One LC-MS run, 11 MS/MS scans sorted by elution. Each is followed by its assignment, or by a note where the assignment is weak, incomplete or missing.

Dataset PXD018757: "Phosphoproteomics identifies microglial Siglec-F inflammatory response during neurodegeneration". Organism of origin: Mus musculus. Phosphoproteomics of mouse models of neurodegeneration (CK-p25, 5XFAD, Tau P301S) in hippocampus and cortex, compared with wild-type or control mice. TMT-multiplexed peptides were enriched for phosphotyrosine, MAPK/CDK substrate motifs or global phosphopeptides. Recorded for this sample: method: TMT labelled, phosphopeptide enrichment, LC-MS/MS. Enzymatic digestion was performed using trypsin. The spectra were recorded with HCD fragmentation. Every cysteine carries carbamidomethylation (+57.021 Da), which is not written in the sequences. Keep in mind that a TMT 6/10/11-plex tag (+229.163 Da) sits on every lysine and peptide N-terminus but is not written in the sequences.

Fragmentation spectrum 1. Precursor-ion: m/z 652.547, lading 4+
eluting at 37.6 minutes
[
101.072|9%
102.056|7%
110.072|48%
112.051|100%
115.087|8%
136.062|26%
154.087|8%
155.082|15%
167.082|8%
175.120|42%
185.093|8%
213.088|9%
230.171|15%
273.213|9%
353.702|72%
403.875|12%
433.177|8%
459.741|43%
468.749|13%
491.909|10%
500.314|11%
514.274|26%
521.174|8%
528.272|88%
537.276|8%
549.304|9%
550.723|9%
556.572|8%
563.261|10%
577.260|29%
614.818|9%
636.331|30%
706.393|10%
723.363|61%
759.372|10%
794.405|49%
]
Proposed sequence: NRHS[+79.9663]PDHPGM[+15.9949]GSSQASSSSSLR, 90%
Theoretical neutral mass: 2606.1496 Da; Residues whose order the peaks leave open: N1-R2, H3-H7, P8-Q14, S18-L21
Annotation:
  175.120 y1
  549.304 y5
  636.331 y6
  723.363 y7
  794.405 y8
  500.314 b2
  577.260 b7^2+
  706.393 b4-H3PO4
  353.702 b4-H3PO4^2+
  459.741 b6-H3PO4^2+
  528.272 b7-H3PO4^2+
  155.082 int PG
  185.093 int PD-CO
  213.088 int PD
  101.072 imm(Q)
  110.072 imm(H)
  230.171 whole tag

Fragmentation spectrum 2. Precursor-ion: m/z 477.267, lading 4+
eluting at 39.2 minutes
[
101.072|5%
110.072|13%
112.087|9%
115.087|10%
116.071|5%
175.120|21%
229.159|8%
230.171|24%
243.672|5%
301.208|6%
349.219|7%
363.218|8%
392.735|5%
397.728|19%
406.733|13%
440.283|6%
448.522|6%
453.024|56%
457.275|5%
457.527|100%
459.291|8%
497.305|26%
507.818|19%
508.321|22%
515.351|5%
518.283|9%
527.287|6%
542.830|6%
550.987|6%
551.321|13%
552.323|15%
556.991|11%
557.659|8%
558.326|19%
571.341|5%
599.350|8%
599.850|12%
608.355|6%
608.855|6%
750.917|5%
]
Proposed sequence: ARGPGGS[+79.9663]PSGLQKR, 99%
Theoretical neutral mass: 1905.0351 Da; Residues whose order the peaks leave open: G3-G6, S9-K13
Annotation:
  175.120 y1
  459.291 y6^2+
  507.818 y7^2+
  301.208 b1
  229.159 b2^2+
  363.218 b6^2+
  515.351 y2-NH3
  599.350 y10-H3PO4^2+
  440.283 b2-NH3
  497.305 b3-NH3
  397.728 b7-H3PO4^2+
  518.283 b10-H3PO4^2+
  101.072 imm(Q)
  112.087 imm(R-NH3)
  230.171 whole tag
  508.321 y7^2+ iso1

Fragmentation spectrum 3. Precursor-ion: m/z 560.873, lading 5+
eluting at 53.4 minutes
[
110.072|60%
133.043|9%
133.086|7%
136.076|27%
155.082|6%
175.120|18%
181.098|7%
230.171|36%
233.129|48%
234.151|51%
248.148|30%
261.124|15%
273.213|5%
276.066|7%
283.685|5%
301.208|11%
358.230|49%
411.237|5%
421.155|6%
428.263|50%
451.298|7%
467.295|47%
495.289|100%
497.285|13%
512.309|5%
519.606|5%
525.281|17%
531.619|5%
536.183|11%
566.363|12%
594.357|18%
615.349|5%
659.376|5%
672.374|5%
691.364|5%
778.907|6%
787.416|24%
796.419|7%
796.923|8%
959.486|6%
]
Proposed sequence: AGHVPYCDPCKGPNGHS[+79.9663]PGVR, 99%
Theoretical neutral mass: 2799.3140 Da; Residues whose order the peaks leave open: P5-S17, P18-V20
Annotation:
  175.120 y1
  428.263 y4
  301.208 b1
  358.230 b2
  495.289 b3
  248.148 b3^2+
  594.357 b4
  411.237 y4-NH3
  497.285 y5-H3PO4
  691.364 y7-H3PO4
  959.486 y10-H3PO4
  787.416 y13-H3PO4^2+
  273.213 a1
  467.295 a3
  566.363 a4
  155.082 int GP
  233.129 int PY-CO
  261.124 int PY
  276.066 int CD
  421.155 int PYC
  536.183 int PYCD
  615.349 int PCK
  672.374 int PCKG
  110.072 imm(H)
  133.043 imm(C(cam))
  136.076 imm(Y)
  230.171 whole tag

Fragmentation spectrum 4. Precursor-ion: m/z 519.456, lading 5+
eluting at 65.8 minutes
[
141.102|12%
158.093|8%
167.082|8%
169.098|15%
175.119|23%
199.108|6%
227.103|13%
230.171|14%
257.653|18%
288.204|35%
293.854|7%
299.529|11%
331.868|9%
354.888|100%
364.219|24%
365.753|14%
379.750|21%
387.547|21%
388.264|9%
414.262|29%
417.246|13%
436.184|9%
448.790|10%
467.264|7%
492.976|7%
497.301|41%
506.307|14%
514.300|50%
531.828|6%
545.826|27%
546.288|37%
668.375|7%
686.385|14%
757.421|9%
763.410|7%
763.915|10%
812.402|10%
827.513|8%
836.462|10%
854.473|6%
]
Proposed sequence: GNKS[+79.9663]PS[+79.9663]PPPDGSPAATPEIR, 60%; or GNKS[+79.9663]PSPPPDGS[+79.9663]PAATPEIR, 35%
Localization is not certain.
Annotation for the first candidate:
  175.119 y1
  288.204 y2
  417.246 y3
  514.300 y4
  257.653 y4^2+
  686.385 y6
  757.421 y7
  854.473 y8
  379.750 b3^2+
  158.093 y1-NH3
  668.375 y6-H2O
  836.462 y8-H2O
  827.513 b4-H3PO4
  414.262 b4-H3PO4^2+
  546.288 b6-H3PO4^2+
  141.102 int PA-CO
  169.098 int PA
  199.108 int TP
  227.103 int PE
  230.171 whole tag

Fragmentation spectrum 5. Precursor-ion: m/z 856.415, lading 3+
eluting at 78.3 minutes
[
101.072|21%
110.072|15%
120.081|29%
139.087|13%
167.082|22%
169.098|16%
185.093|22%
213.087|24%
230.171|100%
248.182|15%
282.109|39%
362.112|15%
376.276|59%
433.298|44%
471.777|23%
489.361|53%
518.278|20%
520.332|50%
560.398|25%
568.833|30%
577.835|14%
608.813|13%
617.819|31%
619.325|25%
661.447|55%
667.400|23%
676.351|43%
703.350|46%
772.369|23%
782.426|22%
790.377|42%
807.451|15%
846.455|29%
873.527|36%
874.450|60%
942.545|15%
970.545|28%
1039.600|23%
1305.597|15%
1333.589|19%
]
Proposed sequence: NSSTGPTPDCSPPS[+79.9663]PDTALK, 99%
Theoretical neutral mass: 2566.2028 Da; Residues whose order the peaks leave open: N1-S3, P6-T7, P8-S11, P12-S14, P15-D16
Annotation:
  376.276 y1
  489.361 y2
  560.398 y3
  661.447 y4
  873.527 y6
  617.819 y9^2+
  518.278 b3
  619.325 b4
  676.351 b5
  874.450 b7
  1333.589 b11
  942.545 y7-H3PO4
  471.777 y7-H3PO4^2+
  1039.600 y8-H3PO4
  568.833 y9-H3PO4^2+
  608.813 y9-H2O^2+
  846.455 a7
  1305.597 a11
  167.082 int SP-H2O
  185.093 int SP
  213.087 int PD
  362.112 int PPS[+79.9663]
  230.171 whole tag

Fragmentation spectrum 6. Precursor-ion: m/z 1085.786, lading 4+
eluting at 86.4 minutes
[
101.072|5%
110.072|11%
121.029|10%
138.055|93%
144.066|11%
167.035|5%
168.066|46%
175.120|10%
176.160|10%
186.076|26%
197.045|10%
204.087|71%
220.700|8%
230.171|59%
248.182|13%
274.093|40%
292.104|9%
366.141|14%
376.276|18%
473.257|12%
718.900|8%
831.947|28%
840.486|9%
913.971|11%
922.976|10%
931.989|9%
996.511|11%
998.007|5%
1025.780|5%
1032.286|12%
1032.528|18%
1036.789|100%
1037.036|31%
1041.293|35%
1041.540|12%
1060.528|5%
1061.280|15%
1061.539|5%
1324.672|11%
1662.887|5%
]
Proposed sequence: QDS[+79.9663]NRS[+79.9663]EKETTQVVQEAEPESGAQPRPGYFK, 25%; or QDS[+79.9663]NRSEKET[+79.9663]TQVVQEAEPESGAQPRPGYFK, 15%; or QDS[+79.9663]NRSEKETT[+79.9663]QVVQEAEPESGAQPRPGYFK, 15%; or QDSNRS[+79.9663]EKET[+79.9663]TQVVQEAEPESGAQPRPGYFK, 15%
Localization is not certain.
Annotation for the first candidate:
  376.276 y1
  840.486 y5
  718.900 y11^2+
  1662.887 y13
  831.947 y13^2+
  931.989 y15^2+
  996.511 y16^2+
  1060.528 y17^2+
  1324.672 y22^2+
  473.257 b2
  922.976 y15-H2O^2+
  1061.280 p-H3PO4^4+
  101.072 imm(Q)
  230.171 whole tag
  1061.539 p-H3PO4^4+ iso1

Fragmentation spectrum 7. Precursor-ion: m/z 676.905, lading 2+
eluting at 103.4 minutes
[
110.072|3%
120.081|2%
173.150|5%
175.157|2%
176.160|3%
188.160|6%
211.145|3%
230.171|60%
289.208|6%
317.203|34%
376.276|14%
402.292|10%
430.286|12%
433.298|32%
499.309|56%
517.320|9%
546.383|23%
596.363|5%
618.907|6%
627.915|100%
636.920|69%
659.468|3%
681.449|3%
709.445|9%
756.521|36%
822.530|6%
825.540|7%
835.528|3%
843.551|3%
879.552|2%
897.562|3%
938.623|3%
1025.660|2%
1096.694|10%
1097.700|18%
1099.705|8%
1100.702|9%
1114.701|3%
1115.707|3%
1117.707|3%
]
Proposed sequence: SLS[+79.9663]PIIGK, 99%
Theoretical neutral mass: 1351.7882 Da; Residues whose order the peaks leave open: none
Annotation:
  376.276 y1
  433.298 y2
  546.383 y3
  659.468 y4
  756.521 y5
  317.203 b1
  430.286 b2
  825.540 y6-H3PO4
  938.623 y7-H3PO4
  499.309 b3-H3PO4
  596.363 b4-H3PO4
  709.445 b5-H3PO4
  822.530 b6-H3PO4
  879.552 b7-H3PO4
  289.208 a1
  402.292 a2
  627.915 p-H3PO4^2+
  211.145 int PI
  230.171 whole tag

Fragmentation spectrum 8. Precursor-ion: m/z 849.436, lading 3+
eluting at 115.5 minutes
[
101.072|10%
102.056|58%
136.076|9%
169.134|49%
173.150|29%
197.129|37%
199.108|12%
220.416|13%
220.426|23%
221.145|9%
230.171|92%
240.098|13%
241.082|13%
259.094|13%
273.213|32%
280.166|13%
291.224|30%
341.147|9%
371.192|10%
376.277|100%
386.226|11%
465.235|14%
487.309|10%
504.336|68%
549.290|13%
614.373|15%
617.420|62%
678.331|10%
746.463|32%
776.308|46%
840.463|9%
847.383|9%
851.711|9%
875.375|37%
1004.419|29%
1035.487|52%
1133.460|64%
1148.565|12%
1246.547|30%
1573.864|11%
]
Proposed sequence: SS[+79.9663]YEVEELPVTEQELQK, 80%; or S[+79.9663]SYEVEELPVTEQELQK, 20%
Localization is not certain.
Annotation for the first candidate:
  376.277 y1
  504.336 y2
  617.420 y3
  746.463 y4
  776.308 b4
  875.375 b5
  1004.419 b6
  1133.460 b7
  1246.547 b8
  487.309 y2-NH3
  386.226 b2-H3PO4
  549.290 b3-H3PO4
  678.331 b4-H3PO4
  1035.487 b7-H3PO4
  1148.565 b8-H3PO4
  847.383 a5
  169.134 int PV-CO
  197.129 int PV
  241.082 int EE-H2O
  259.094 int EE
  371.192 int QEL
  101.072 imm(Q)
  102.056 imm(E)
  136.076 imm(Y)
  230.171 whole tag

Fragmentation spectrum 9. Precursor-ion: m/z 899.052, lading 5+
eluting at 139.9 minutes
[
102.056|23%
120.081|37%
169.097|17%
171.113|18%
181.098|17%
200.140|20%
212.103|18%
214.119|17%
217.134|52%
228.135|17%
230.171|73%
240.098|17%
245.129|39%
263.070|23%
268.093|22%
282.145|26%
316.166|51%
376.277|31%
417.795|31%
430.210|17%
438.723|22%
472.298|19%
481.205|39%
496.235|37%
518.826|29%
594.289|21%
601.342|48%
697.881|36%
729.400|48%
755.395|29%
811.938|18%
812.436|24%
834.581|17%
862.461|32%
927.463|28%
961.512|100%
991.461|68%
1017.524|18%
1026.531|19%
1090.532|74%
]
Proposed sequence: ELEQM[+15.9949]DVSS[+79.9663]EVNIVNPFALEPTTLDNEDSDTKK, 60%; or ELEQM[+15.9949]DVS[+79.9663]SEVNIVNPFALEPTTLDNEDSDTKK, 30%
Localization is not certain.
Annotation for the first candidate:
  376.277 y1
  834.581 y3
  417.795 y3^2+
  518.826 y5^2+
  697.881 y8^2+
  755.395 y9^2+
  811.938 y10^2+
  862.461 y11^2+
  961.512 y13^2+
  472.298 b2
  601.342 b3
  729.400 b4
  991.461 b6
  1090.532 b7
  1017.524 y14-NH3^2+
  812.436 b5-CH4SO
  927.463 b6-CH4SO
  1026.531 b7-CH4SO
  200.140 int NI-CO
  212.103 int NP
  214.119 int VN
  217.134 int PF-CO
  228.135 int NI
  245.129 int PF
  263.070 int M[+15.9949]D
  316.166 int PFA
  430.210 int NPFA
  102.056 imm(E)
  120.081 imm(F)
  230.171 whole tag

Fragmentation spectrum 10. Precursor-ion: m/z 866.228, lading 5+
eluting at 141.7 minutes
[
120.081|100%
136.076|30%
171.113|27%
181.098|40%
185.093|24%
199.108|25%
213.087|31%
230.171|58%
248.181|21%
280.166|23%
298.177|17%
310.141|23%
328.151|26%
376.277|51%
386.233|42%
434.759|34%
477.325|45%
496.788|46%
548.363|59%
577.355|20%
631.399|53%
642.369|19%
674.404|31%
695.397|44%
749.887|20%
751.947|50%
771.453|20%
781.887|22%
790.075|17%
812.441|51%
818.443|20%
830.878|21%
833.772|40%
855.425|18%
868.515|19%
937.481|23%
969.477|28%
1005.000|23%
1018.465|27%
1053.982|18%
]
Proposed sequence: EM[+15.9949]TKWNS[+79.9663]NDFIDAFASPTEVEGVPDPTVM[+15.9949]ATK, 55%; or EM[+15.9949]T[+79.9663]KWNSNDFIDAFASPTEVEGVPDPTVM[+15.9949]ATK, 35%
Localization is not certain.
Annotation for the first candidate:
  376.277 y1
  477.325 y2
  548.363 y3
  695.397 y4
  496.788 y7^2+
  830.878 b9^2+
  1018.465 b12^2+
  1053.982 b13^2+
  631.399 y4-CH4SO
  781.887 b9-H3PO4^2+
  855.425 b10-H3PO4^2+
  969.477 b12-H3PO4^2+
  1005.000 b13-H3PO4^2+
  280.166 int PTV-H2O
  298.177 int PTV
  310.141 int PDP
  328.151 int PTE
  120.081 imm(F)
  230.171 whole tag

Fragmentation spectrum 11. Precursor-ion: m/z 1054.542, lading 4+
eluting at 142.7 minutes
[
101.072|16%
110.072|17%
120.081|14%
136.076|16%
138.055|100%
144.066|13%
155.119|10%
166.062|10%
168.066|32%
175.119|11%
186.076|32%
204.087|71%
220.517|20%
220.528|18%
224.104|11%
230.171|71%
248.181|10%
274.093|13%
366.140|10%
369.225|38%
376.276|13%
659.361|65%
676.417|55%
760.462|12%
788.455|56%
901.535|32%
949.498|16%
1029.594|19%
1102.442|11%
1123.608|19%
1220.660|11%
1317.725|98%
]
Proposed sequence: GFGPSILQNETY[+79.9663]GAILSGSPPSSQSIPPSTTSAPPLPPR, 35%; or GFGPSILQNETYGAILSGS[+79.9663]PPSSQSIPPSTTSAPPLPPR, 10%
Localization is not certain.
Annotation for the first candidate:
  175.119 y1
  369.225 y3
  676.417 y6
  1123.608 y11
  1220.660 y12
  1317.725 y13
  659.361 y13^2+
  788.455 b6
  901.535 b7
  1029.594 b8
  760.462 a6
  101.072 imm(Q)
  120.081 imm(F)
  136.076 imm(Y)
  230.171 whole tag